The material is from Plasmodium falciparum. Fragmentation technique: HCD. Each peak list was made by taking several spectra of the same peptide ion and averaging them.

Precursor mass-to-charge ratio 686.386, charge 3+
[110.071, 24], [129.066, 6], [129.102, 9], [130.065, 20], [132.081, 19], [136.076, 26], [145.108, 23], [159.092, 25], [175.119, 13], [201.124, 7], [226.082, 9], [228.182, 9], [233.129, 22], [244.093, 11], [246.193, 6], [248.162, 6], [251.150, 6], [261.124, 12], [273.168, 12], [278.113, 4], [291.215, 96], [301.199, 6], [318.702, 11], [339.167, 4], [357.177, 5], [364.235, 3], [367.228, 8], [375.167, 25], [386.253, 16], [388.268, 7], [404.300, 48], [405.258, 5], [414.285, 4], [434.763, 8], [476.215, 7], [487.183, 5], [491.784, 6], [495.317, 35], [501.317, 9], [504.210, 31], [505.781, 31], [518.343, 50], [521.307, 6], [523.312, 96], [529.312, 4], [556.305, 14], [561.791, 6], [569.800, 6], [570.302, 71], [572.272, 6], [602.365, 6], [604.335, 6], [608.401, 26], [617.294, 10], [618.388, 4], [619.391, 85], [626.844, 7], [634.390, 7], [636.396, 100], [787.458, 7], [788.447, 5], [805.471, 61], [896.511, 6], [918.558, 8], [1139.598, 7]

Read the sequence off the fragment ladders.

A neutral mass of 2056.136 Da follows from the precursor at m/z 686.386 with charge 3+.

y-ion ladder, read starting at the C-terminus, from H2O plus a proton (19.018):
y1 291.215: +272.197 = K(+144.10)
y2 404.300: +113.085 = L/I
y3 518.343: +114.043 = N
y4 619.391: +101.048 = T
y5 805.471: +186.080 = W
y6 918.558: +113.087 = L/I
Remainder from the last y ion to MH+: 1138.59 = a stretch of undetermined residues

Here is the b series, read from the N-terminus and starting from a proton (1.007):
b1 273.168: +272.161 = Q with the terminal +144.10
b2 386.253: +113.085 = L/I
b3 523.312: +137.059 = H
b4 636.396: +113.084 = L/I
b6 896.511: +260.115 = a gap (could be L/I + M(+15.99), or P + Y, in either order)
b8 1139.598: +243.087 = a gap (could be D + Q, or E + N, or G + W, in either order)

Partial sequence: [iTRAQ4plex]-QLHL(260.115 Da)(243.087 Da)LWTNLK[iTRAQ4plex]. L = Leu or Ile.

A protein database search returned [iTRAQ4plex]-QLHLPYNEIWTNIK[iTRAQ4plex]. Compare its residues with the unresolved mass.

260.115: PY, 260.116 by calculation
243.087: NE, 243.086 by calculation
Whole peptide: calculated 2056.135 Da, measured 2056.136.

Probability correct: 99%
Explained peaks: 110.071: imm. H | 136.076: imm. Y | 145.108: whole tag | 159.092: imm. W | 226.082: internal-NE-18 | 233.129: internal-PY-28 | 244.093: internal-NE | 251.150: internal-LH | 261.124: internal-PY | 273.168: b1 | 278.113: internal-YN | 291.215: y1 | 318.702: b4(2+) | 339.167: internal-NEI-18 | 357.177: internal-NEI | 364.235: internal-LHL | 367.228: b5(2+) | 375.167: internal-PYN | 386.253: b2 | 404.300: y2 | 495.317: a3 | 501.317: y3-17 | 504.210: internal-PYNE | 505.781: b7(2+) | 518.343: y3 | 523.312: b3 | 561.791: b8-17(2+) | 570.302: b8(2+) | 602.365: y4-17 | 608.401: a4 | 617.294: internal-PYNEI | 618.388: b4-18 | 619.391: y4 | 626.844: b9(2+) | 636.396: b4 | 787.458: y5-18 | 788.447: y5-17 | 805.471: y5 | 896.511: b6 | 918.558: y6 | 1139.598: b8